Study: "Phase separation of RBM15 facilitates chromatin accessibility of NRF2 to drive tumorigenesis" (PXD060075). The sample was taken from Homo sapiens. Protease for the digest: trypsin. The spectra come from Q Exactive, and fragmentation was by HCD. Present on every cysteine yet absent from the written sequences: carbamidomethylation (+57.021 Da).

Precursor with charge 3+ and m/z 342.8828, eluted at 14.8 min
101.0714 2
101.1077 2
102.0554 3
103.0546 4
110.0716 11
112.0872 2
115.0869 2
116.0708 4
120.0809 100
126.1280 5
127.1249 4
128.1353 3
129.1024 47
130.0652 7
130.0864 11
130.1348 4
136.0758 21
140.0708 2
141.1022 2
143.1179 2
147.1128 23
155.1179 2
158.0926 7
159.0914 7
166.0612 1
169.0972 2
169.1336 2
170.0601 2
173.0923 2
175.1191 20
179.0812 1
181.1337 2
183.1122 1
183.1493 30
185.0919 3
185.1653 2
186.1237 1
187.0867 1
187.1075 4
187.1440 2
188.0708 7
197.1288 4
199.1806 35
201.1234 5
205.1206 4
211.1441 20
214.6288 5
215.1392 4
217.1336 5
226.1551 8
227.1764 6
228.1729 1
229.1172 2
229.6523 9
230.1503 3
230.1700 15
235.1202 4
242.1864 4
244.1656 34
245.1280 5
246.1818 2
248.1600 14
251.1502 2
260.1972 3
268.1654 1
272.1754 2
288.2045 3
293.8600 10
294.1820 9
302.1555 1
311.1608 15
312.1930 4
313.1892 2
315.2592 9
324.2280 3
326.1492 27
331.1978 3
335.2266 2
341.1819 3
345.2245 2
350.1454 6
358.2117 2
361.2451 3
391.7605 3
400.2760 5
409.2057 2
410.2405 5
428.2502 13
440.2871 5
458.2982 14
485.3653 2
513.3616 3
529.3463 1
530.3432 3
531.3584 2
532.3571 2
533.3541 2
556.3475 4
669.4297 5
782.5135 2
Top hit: FPLLKPSPK
Probability: 99%
Calculated monoisotopic mass: 1025.6274 Da; Intensity explained: 40%; Cleavages seen: 8 of 8; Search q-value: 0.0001; Organism: Homo sapiens
Matched peaks:
101.1077 imm. K
120.0809 imm. F
129.1024 y_1-H2O
130.0864 y_1-NH3
147.1128 y_1
214.6288 y_4++
217.1336 a_2
226.1551 y_2-H2O
244.1656 y_2
245.1280 b_2
293.8600 y_8+++
313.1892 y_3-H2O
324.2280 int. PLL
331.1978 y_3
358.2117 b_3
391.7605 y_7++
410.2405 y_4-H2O
428.2502 y_4
440.2871 y_8++
556.3475 y_5
669.4297 y_6
782.5135 y_7